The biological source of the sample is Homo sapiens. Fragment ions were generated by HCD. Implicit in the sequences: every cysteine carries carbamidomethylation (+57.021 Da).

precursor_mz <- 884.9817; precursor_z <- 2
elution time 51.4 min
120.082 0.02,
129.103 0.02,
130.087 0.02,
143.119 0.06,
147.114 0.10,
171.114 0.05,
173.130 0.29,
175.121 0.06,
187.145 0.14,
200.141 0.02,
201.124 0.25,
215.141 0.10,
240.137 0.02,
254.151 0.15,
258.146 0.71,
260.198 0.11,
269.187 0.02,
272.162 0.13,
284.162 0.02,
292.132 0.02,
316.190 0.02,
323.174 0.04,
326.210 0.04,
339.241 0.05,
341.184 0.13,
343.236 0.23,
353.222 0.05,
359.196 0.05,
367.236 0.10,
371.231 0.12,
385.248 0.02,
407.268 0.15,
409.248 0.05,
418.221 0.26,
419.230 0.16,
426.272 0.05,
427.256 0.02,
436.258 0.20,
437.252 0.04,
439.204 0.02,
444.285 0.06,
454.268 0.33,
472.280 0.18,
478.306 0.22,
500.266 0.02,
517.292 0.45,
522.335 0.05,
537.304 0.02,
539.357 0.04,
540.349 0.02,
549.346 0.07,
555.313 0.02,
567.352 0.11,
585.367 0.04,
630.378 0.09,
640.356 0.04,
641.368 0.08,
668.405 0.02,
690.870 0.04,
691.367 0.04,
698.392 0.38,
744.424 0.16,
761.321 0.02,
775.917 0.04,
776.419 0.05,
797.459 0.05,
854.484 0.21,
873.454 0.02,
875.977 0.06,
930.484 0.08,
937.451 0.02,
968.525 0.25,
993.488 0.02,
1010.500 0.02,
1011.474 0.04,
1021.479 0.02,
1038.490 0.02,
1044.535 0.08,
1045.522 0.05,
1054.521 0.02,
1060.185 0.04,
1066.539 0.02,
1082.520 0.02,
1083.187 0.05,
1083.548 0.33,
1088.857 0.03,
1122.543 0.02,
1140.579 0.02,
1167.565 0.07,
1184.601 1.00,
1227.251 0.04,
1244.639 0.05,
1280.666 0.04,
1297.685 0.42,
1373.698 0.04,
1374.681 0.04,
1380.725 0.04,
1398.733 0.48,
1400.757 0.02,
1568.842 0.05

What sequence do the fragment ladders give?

The precursor has m/z 884.9817 and charge 2+, which gives a neutral mass of 1767.949 Da.

y ladder from the C-terminus, baseline water + proton = 19.018:
y1 147.114: +128.096 = K
y2 260.198: +113.084 = L/I
y3 407.268: +147.070 = F
y4 478.306: +71.038 = A
y5 641.368: +163.062 = Y
y6 698.392: +57.024 = G
y7 797.459: +99.067 = V
y8 854.484: +57.025 = G
y9 968.525: +114.041 = N
y10 1083.548: +115.023 = D
y11 1184.601: +101.053 = T
y12 1297.685: +113.084 = L/I
y13 1398.733: +101.048 = T
y15 1568.842: +170.109 = a mass that would fit A + V, or G + L/I
From the last y ion to the whole peptide (MH+): 200.11 = a mass that would fit L/I + S, or T + V

In the b series, reading runs from the N-terminus and begins at a proton (1.007):
b2 201.124: +200.117 = a mass that would fit L/I + S, or T + V
b3 258.146: +57.022 = G
b4 371.231: +113.085 = L/I
b5 472.280: +101.049 = T
b6 585.367: +113.087 = L/I

Putting the steps together: {200.117}GLTLTDNGVGYAFLK. This is not a full sequence. I and L are not distinguished.

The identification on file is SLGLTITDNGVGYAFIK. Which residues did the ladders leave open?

Gap 200.117 -> SL (200.116)
Total: 1767.941 Da calculated, 1767.949 Da from the precursor.

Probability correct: 99%
Interpreted peaks:
147.114: y1 +K
260.198: y2 +I
407.268: y3 +F
478.306: y4 +A
641.368: y5 +Y
698.392: y6 +G
797.459: y7 +V
854.484: y8 +G
968.525: y9 +N
1083.548: y10 +D
1184.601: y11 +T
1297.685: y12 +I
1398.733: y13 +T
1568.842: y15 +GL
201.124: b2 +SL
258.146: b3 +G
371.231: b4 +L
472.280: b5 +T
585.367: b6 +I
129.103: y1-H2O
130.087: y1-NH3
419.230: y8-NH3^2
1167.565: y11-NH3
1280.666: y12-NH3
1380.725: y13-H2O
690.870: y13-H2O^2
775.917: y15-H2O^2
776.419: y15-NH3^2
240.137: b3-H2O
353.222: b4-H2O
454.268: b5-H2O
567.352: b6-H2O
668.405: b7-H2O
173.130: a2
343.236: a4
444.285: a5
875.977: precursor-H2O^2
143.119: internal LG-CO
171.114: internal LG
187.145: internal LT-CO
215.141: internal LT
254.151: internal GLT-H2O
272.162: internal GLT
292.132: internal GYA
316.190: internal TIT
385.248: internal LGLT
120.082: imm. F
691.367: y13-H2O^2 iso1